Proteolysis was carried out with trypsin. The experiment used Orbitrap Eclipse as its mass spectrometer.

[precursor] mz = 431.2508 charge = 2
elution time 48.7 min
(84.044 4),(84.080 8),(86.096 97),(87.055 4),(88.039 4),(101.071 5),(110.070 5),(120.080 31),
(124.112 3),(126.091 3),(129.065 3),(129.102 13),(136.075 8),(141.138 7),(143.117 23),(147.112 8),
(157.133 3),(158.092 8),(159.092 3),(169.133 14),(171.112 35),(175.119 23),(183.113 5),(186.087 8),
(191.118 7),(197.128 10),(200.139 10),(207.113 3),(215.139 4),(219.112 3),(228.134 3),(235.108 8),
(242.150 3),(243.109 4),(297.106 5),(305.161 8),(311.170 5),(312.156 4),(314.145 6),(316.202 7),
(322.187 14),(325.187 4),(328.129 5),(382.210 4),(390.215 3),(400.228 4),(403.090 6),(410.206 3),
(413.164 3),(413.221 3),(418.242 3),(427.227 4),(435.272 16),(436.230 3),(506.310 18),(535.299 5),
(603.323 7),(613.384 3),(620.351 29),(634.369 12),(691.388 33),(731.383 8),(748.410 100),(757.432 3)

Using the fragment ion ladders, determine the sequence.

Precursor neutral mass is 860.487 Da (m/z 431.2508, charge state 2+).

The y series goes from the C-terminus, and its starting value is water plus a proton (19.018):
y1 175.119: +156.101 = R
y2 322.187: +147.068 = F
y3 435.272: +113.085 = L/I
y4 506.310: +71.038 = A
y5 620.351: +114.041 = N
y6 691.388: +71.037 = A
y7 748.410: +57.022 = G
Step from the final y ion to the whole peptide (MH+): 113.08 = L/I

From a start of one proton (1.007), the b ions read from the N-terminal end:
b2 171.112: +170.105 = a gap that could be A + V, or G + L/I
b3 242.150: +71.038 = A
b5 427.227: +185.077 = a gap that could be A + N, or G + Q
Delta mass, final b ion to full peptide (MH+ minus water): 416.26 = a stretch that the mass alone does not identify

Matched peptide: LGANALFR. Calculated mass: 860.487 Da. The masses do not tell L from I, so that choice is not read from the ladders.

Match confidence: near certain
Peak assignments: y1 = 175.119 | y2 = 322.187 | y3 = 435.272 | y4 = 506.310 | y5 = 620.351 | y6 = 691.388 | y7 = 748.410 | b2 = 171.112 | b3 = 242.150 | b5 = 427.227 | y1-NH3 = 158.092 | y2-NH3 = 305.161 | y3-NH3 = 418.242 | y5-NH3 = 603.323 | y7-NH3 = 731.383 | b5-NH3 = 410.206 | a2 = 143.117 | int. GA-CO = 101.071 | int. GA = 129.065 | int. AN = 186.087 | int. GAN = 243.109 | int. GANA = 314.145 | imm L/I = 86.096 | imm N = 87.055 | imm F = 120.080